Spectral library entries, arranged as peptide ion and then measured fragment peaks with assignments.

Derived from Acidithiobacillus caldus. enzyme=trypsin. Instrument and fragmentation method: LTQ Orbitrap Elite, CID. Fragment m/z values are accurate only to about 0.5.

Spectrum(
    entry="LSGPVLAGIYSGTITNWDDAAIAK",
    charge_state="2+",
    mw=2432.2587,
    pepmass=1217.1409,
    moz=[436.39, 473.44, 507.29, 549.36, 564.24, 567.38, 588.38, 593.25, 638.59, 677.45, 695.44, 790.54, 808.55, 809.70, 840.53, 858.73, 889.51, 890.63, 945.65, 953.61, 954.59, 971.64, 972.73, 1003.63, 1004.70, 1040.65, 1041.69, 1058.70, 1089.24, 1104.65, 1105.57, 1108.86, 1115.56, 1117.68, 1188.84, 1198.68, 1199.59, 1293.89, 1311.88, 1312.81, 1318.78, 1319.79, 1329.71, 1358.66, 1375.78, 1376.79, 1412.82, 1432.06, 1462.85, 1463.84, 1544.94, 1607.80, 1625.84, 1626.88, 1738.99, 1739.98, 1795.99, 1797.02, 1798.39, 1867.07, 1868.05, 1962.05, 1980.10, 1981.08],
    relInt=[8.2, 5.6, 7.5, 8.4, 6.9, 6.1, 5.6, 5.4, 5.0, 14.1, 11.9, 12.5, 21.7, 5.7, 6.0, 6.5, 12.2, 6.4, 5.6, 9.3, 4.9, 11.6, 4.9, 23.1, 7.1, 8.1, 4.5, 7.9, 5.2, 64.3, 23.6, 7.2, 6.1, 7.2, 5.0, 4.5, 16.3, 5.3, 11.5, 9.0, 9.9, 4.9, 5.8, 5.4, 51.9, 32.0, 4.8, 4.6, 53.2, 31.9, 6.8, 7.6, 100.0, 62.4, 12.2, 10.8, 45.0, 52.6, 5.5, 27.7, 31.2, 4.7, 10.5, 9.5],
    ion=["b5-H2O", "y5", "", "b6-H2O", "", "b6", "y6", "", "b7", "b8-H2O", "b8", "b9-H2O", "b9", "b9+i", "", "", "y8", "y8+i", "", "b10-H2O", "", "b10", "b10+i", "y9", "y9+i", "b11-H2O", "", "b11", "", "y10", "y10+i", "", "b12", "", "a13", "b13-H2O", "", "", "b14-H2O", "b14-H2O+i", "y12", "y12+i", "b14", "y13-NH3", "y13", "y13+i", "b15-H2O", "", "y14", "y14+i", "b16", "y15-H2O", "y15", "y15+i", "y16", "y16+i", "y17", "y17+i", "", "y18", "y18+i", "y19-H2O", "y19", "y19+i"]
)
Match probability: 0.99

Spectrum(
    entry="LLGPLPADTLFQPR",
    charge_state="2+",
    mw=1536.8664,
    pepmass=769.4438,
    moz=[268.17, 272.14, 353.25, 381.22, 400.23, 449.33, 466.35, 476.36, 494.33, 495.33, 522.97, 547.28, 551.26, 579.59, 628.09, 647.35, 656.57, 657.81, 660.46, 662.34, 673.98, 698.57, 699.40, 701.53, 707.71, 711.35, 713.07, 716.70, 717.90, 722.08, 723.59, 748.93, 750.35, 751.90, 753.42, 754.86, 757.74, 760.39, 761.35, 762.45, 794.81, 795.75, 824.02, 869.12, 876.49, 877.43, 887.38, 933.48, 947.56, 961.52, 997.71, 1010.24, 1032.86, 1040.62, 1044.55, 1045.54, 1046.60, 1061.20, 1138.66, 1255.65, 1266.73, 1267.72, 1311.72, 1312.67],
    relInt=[5.1, 7.1, 5.6, 5.6, 8.8, 3.7, 11.2, 3.3, 17.0, 4.6, 38.2, 8.5, 3.5, 5.0, 20.0, 3.5, 100.0, 2.9, 3.3, 3.8, 7.9, 5.2, 2.5, 26.1, 9.0, 3.3, 12.8, 5.3, 15.4, 5.6, 4.9, 5.3, 7.4, 12.0, 2.4, 7.9, 8.3, 6.7, 17.8, 4.7, 2.6, 3.0, 3.7, 6.6, 10.1, 4.0, 3.0, 2.6, 2.9, 2.5, 3.5, 6.9, 6.0, 3.2, 64.6, 31.4, 4.9, 3.7, 2.4, 2.3, 5.7, 3.8, 5.0, 2.8],
    ion=["", "y2", "a4", "b4", "y3", "", "a5", "b5-H2O", "b5", "b5+i", "y9(2+)", "y4", "", "", "y11(2+)", "", "y12(2+)", "", "y5", "b7", "", "", "", "", "", "", "y13(2+)", "", "", "", "", "", "", "", "", "", "", "", "y6", "y6+i", "", "", "", "", "y7", "y7+i", "", "", "y8", "", "", "", "", "", "y9", "y9+i", "", "", "b11", "", "b12", "b12+i", "y12", "y12+i"]
)
Match probability: 0.99

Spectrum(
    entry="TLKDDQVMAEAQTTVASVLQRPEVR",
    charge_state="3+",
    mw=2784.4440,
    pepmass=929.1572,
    moz=[391.27, 573.43, 628.41, 685.21, 701.29, 719.72, 727.45, 728.42, 784.34, 788.51, 789.49, 792.69, 800.52, 810.68, 816.53, 819.34, 820.31, 827.94, 828.63, 852.15, 853.05, 858.25, 868.74, 869.60, 872.48, 885.44, 886.55, 887.70, 892.75, 893.59, 895.96, 899.30, 901.41, 906.96, 907.79, 908.65, 910.59, 911.55, 912.54, 914.64, 917.46, 919.76, 920.66, 993.68, 994.42, 999.12, 1030.30, 1043.07, 1043.83, 1047.70, 1098.82, 1107.10, 1107.98, 1165.27, 1221.94, 1222.56, 1223.32, 1227.85, 1256.80, 1286.84, 1319.77, 1320.85, 1467.83, 1468.84],
    relInt=[10.2, 5.5, 8.5, 8.6, 6.8, 5.6, 11.3, 9.0, 11.4, 9.6, 5.7, 6.9, 8.0, 6.1, 8.0, 12.2, 6.7, 10.6, 10.5, 9.9, 6.2, 100.0, 6.8, 12.3, 6.5, 7.4, 45.4, 7.0, 13.9, 12.2, 10.2, 14.3, 7.6, 10.1, 7.3, 5.6, 6.8, 40.3, 31.9, 15.3, 10.0, 18.8, 7.5, 45.8, 27.3, 10.5, 6.5, 18.1, 23.9, 6.3, 5.8, 11.9, 27.4, 30.8, 5.9, 46.5, 13.7, 9.4, 8.4, 14.0, 29.0, 6.5, 23.6, 10.9],
    ion=["", "b5", "", "", "b6", "", "", "", "y6", "", "", "y14(2+)", "b7", "", "b15(2+)", "", "", "y15(2+)", "", "b16(2+)", "", "y23(3+)", "", "", "", "", "b17-H2O(2+)", "", "y16(2+)", "", "", "", "", "", "", "", "", "", "", "", "", "", "", "y18(2+)", "", "", "", "y19(2+)", "", "", "", "y20(2+)", "", "", "", "y22(2+)", "", "", "b23(2+)", "", "", "", "", ""]
)
Match probability: 0.99

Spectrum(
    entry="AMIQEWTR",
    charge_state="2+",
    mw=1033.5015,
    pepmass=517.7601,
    moz=[175.25, 203.20, 242.15, 271.34, 274.39, 275.22, 276.14, 303.40, 315.03, 316.20, 333.48, 351.58, 408.33, 409.31, 416.79, 417.60, 420.86, 433.07, 444.27, 445.61, 460.29, 462.26, 463.24, 469.88, 473.75, 482.43, 488.17, 489.49, 495.30, 496.85, 497.52, 499.33, 500.25, 502.80, 504.05, 508.02, 508.99, 511.03, 552.28, 555.46, 556.36, 573.31, 574.31, 591.36, 592.31, 618.57, 646.68, 650.31, 668.77, 669.75, 690.52, 702.58, 709.46, 719.41, 720.56, 758.60, 759.40, 760.63, 815.42, 832.48, 833.43, 842.43, 860.44, 861.38],
    relInt=[16.2, 19.1, 6.7, 4.5, 5.4, 4.2, 13.2, 3.7, 3.8, 15.8, 2.3, 2.4, 8.5, 2.7, 100.0, 7.8, 4.3, 2.2, 8.3, 3.0, 3.2, 22.1, 2.6, 2.2, 2.6, 13.0, 14.5, 2.1, 2.6, 2.3, 3.6, 6.1, 9.0, 4.9, 2.3, 8.1, 19.8, 3.2, 3.7, 2.1, 2.5, 8.6, 2.2, 40.7, 5.4, 3.1, 2.3, 5.2, 2.9, 3.4, 2.2, 2.3, 2.2, 71.2, 12.4, 4.6, 16.7, 3.6, 2.1, 56.6, 11.6, 2.8, 5.5, 2.0],
    ion=["y1", "b2", "", "", "", "", "y2", "", "", "b3", "", "", "", "", "y6(2+)", "", "", "", "b4", "", "", "y3", "y3+i", "", "", "y7(2+)", "", "", "", "", "", "", "", "", "", "", "p-H2O(2+)", "", "", "", "b5-NH3", "b5", "", "y4", "y4+i", "", "", "", "", "", "", "", "", "y5", "y5+i", "", "b6", "", "y6-NH3", "y6", "y6+i", "b7-H2O", "b7", "b7+i"]
)
Match probability: 0.99

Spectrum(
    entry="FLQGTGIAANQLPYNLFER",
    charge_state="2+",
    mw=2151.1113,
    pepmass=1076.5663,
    moz=[451.21, 564.26, 636.29, 678.36, 699.38, 732.37, 733.38, 770.44, 783.35, 784.32, 785.32, 788.44, 841.43, 842.39, 847.47, 882.94, 918.22, 937.56, 938.50, 939.48, 946.72, 994.46, 995.52, 1043.49, 1044.49, 1051.55, 1052.50, 1054.13, 1059.17, 1067.16, 1101.51, 1156.51, 1157.54, 1158.56, 1179.63, 1180.65, 1196.65, 1197.66, 1198.59, 1214.66, 1215.69, 1293.66, 1294.67, 1303.60, 1304.60, 1305.60, 1364.73, 1365.72, 1367.73, 1368.70, 1418.60, 1419.68, 1420.67, 1421.61, 1435.72, 1436.72, 1490.69, 1577.70, 1605.85, 1606.82, 1907.90, 1908.90, 1933.83, 1934.80],
    relInt=[6.1, 4.5, 5.7, 6.0, 7.7, 14.1, 9.4, 7.1, 18.4, 14.6, 5.8, 4.5, 9.8, 4.9, 4.3, 4.5, 14.6, 7.5, 100.0, 33.3, 11.3, 4.4, 4.2, 6.2, 6.1, 27.8, 12.5, 6.2, 20.5, 9.5, 7.2, 7.2, 11.5, 5.3, 16.2, 7.5, 16.5, 16.8, 4.3, 20.5, 11.1, 18.1, 10.2, 5.1, 9.9, 4.7, 15.6, 11.0, 4.8, 7.7, 9.3, 21.8, 12.9, 4.3, 23.4, 16.0, 6.0, 4.3, 5.0, 4.6, 13.6, 8.6, 9.5, 4.8],
    ion=["y3", "y4", "", "y5", "b7-H2O", "", "", "b8-H2O", "", "", "", "b8", "y6", "", "", "y16(2+)", "", "y17-H2O(2+)", "y7", "y7+i", "y17(2+)", "", "", "", "", "y8", "y8+i", "", "", "", "b11", "", "", "", "y9", "y9+i", "b12-H2O", "b12-NH3", "b12-NH3+i", "b12", "b12+i", "y10", "", "", "", "", "y11", "y11+i", "", "", "", "", "", "", "y12", "y12+i", "", "", "y14", "y14+i", "", "", "", ""]
)
Match probability: 0.99